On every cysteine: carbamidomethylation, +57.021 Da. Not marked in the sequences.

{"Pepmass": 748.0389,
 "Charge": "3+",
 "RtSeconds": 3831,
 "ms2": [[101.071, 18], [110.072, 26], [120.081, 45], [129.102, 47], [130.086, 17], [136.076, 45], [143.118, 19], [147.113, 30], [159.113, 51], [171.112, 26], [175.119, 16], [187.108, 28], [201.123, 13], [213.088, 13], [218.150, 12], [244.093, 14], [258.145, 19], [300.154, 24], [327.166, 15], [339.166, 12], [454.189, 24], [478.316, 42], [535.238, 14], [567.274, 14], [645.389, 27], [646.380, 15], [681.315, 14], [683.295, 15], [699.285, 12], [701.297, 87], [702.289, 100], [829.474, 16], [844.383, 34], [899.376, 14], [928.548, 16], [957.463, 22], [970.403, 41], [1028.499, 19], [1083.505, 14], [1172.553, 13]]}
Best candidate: SVASLGTQPDLGSALYQENYK via the M+1 peak (prob. 90%)
Modified residues: none | Formula: C98H153N25O35 | Theoretical neutral mass: 2240.0961 Da | Share of listed intensity explained: 36% | Cleavages seen: 8 of 20 | Protein match: Methylcrotonoyl-CoA carboxylase beta chain, mitochondrial (MCCC2, Q9HCC0) | Protein positions: 27-47 | Residues whose order the peaks leave open: S1-V2, S4-L11, G12-S13, Q17-Y20
Peak assignments: a2 = 159.11, y1-H2O = 129.10, Y immonium = 136.08, y6 = 844.38, y1 = 147.11, b2 = 187.11, y7 = 957.46, y8 = 1028.50, b3 = 258.15, Q immonium = 101.07, y1-NH3 = 130.09, b4-H2O = 327.17, y5 = 681.32, y10 = 1172.55

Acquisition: Species of origin: Homo sapiens. Sample conditions: material: liver tissue; method: LC-MS/MS, Q Exactive HF. Fragmentation was done with HCD.